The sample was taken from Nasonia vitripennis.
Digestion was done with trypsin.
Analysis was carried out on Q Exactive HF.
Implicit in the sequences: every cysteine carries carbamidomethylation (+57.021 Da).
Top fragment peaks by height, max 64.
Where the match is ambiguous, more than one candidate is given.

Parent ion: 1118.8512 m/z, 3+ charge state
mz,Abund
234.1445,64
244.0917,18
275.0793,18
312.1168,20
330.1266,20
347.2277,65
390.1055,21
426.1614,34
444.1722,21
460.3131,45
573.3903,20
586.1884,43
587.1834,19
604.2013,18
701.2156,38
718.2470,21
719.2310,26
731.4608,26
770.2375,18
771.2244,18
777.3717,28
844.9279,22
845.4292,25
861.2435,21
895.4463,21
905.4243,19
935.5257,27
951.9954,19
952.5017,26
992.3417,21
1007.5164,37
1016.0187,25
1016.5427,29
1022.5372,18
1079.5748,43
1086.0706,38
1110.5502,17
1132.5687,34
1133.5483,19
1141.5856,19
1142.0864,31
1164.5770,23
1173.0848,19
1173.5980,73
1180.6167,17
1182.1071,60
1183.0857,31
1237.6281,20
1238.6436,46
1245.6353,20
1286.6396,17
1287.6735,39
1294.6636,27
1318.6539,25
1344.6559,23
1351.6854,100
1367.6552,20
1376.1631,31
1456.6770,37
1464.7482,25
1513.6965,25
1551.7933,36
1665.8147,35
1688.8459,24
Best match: EAENCDCIQGFQLTHSLGGGTGSGM[+15.9949]GTLLLSK
Certainty: 99%
Modifications: oxidation on M25
Formula: C138H224N40O51S3
Precursor mass error: -0.3 ppm
Source protein: Tubulin beta chain (100113958, A0A7M7LMH5)
Protein positions: 123-154
Species: Nasonia vitripennis
Observed mass: 3353.532 Da
Fragment matches:
- y2, 234.14
- internal-EN, 244.09
- internal-NC, 275.08
- b3-H2O, 312.12
- b3, 330.13
- y3, 347.23
- internal-NCD, 390.11
- b4-H2O, 426.16
- b4, 444.17
- y4, 460.31
- y5, 573.39
- b5-H2O, 586.19
- b5-NH3, 587.18
- b5, 604.20
- b6-H2O, 701.22
- b6, 719.23
- y7, 731.46
- y18++, 844.93
- y18++ isotope, 845.43
- b7-H2O, 861.24
- y19++, 895.45
- y9, 935.53
- y20++, 952.00
- y20++ isotope, 952.50
- b8, 992.34
- y21-NH3++, 1007.52
- y21++, 1016.02
- y10, 1022.54
- y11, 1079.57
- y24-H2O++, 1173.08
- y24-NH3++, 1173.60
- y12, 1180.62
- y24++, 1182.11
- y13, 1237.63
- y25++, 1238.64
- y14, 1294.66
- y26++, 1318.65
- y15, 1351.69
- y27-NH3++, 1367.66
- y27++, 1376.16
- y16, 1464.75
- y17, 1551.79
- y18, 1688.85